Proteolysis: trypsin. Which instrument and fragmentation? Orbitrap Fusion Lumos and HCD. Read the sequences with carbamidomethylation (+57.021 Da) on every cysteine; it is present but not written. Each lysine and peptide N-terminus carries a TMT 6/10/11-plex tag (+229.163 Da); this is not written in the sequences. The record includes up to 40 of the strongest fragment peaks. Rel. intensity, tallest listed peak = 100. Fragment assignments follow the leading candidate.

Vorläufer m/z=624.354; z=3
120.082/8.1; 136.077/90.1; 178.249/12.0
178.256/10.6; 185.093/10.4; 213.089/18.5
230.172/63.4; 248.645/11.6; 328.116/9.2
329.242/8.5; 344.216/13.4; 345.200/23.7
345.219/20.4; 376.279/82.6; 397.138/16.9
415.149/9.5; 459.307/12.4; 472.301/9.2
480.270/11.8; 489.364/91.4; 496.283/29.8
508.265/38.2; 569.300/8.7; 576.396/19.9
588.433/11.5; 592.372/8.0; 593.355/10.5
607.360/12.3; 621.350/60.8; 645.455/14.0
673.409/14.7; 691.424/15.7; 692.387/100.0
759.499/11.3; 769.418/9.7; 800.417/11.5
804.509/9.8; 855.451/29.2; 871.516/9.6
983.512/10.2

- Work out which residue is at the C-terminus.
  It is lysine (K).

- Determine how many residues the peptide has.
  12 residues.

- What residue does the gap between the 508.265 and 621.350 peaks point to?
  Observed 113.085, residue mass 113.084, matched to leucine or isoleucine (L/I).

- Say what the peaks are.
  136.077 (imm. Y), 230.172 (whole tag), 345.200 (b1), 376.279 (y1), 480.270 (a2), 489.364 (y2), 508.265 (b2), 588.433 (y3), 593.355 (a3), 621.350 (b3), 645.455 (y4), 692.387 (b4), 759.499 (y5), 855.451 (b5), 871.516 (y6-NH3), 983.512 (b6)

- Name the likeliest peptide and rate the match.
  DYLAYQENGVLK - confident, 99%

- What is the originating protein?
  Uncharacterized protein (Dhaf_2778, B8FX83), residues 70 to 81.

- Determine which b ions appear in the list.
  b1, b2, b3, b4, b5 and b6.

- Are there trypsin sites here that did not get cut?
  Zero.

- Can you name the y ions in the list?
  y1, y2, y3, y4 and y5.